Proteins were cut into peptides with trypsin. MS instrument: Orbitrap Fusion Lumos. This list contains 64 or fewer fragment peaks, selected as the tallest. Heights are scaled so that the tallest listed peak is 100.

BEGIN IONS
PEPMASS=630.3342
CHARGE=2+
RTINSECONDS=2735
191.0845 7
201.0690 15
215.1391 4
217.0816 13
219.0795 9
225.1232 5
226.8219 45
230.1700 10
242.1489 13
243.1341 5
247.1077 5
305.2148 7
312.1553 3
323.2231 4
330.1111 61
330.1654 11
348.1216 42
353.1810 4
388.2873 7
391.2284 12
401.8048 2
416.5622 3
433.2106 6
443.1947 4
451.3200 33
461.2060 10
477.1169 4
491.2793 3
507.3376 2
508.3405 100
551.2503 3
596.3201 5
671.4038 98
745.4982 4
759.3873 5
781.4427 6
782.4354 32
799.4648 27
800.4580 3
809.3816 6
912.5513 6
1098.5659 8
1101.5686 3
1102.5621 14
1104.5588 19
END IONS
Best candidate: MSELQYGK[TMTpro]
Match confidence: 99%
Competing matches: -
Formula: C49[13C]7H91N11[15N]2O17S
Calculated mass: 1258.6552 Da
Error: -1.1 ppm
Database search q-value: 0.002
Neutral mass: 1258.654 Da
Stretches of unproven order: M1-S2
Annotation: y2 = 508.3405 | y3 = 671.4038 | b3-18 = 330.1111 | b3 = 348.1216 | y1 = 451.3200 | y4-17 = 782.4354 | y4 = 799.4648 | b2-18 = 201.0690 | internal-LQ = 242.1489 | internal-SE = 217.0816 | internal-SEL = 330.1654 | b4 = 461.2060 | b2 = 219.0795 | a2 = 191.0845 | whole tag = 305.2148 | y5 = 912.5513 | a4 = 433.2106 | internal-EL-18 = 225.1232 | internal-EL = 243.1341 | internal-EL-28 = 215.1391 | b4-18 = 443.1947 | internal-SEL-18 = 312.1553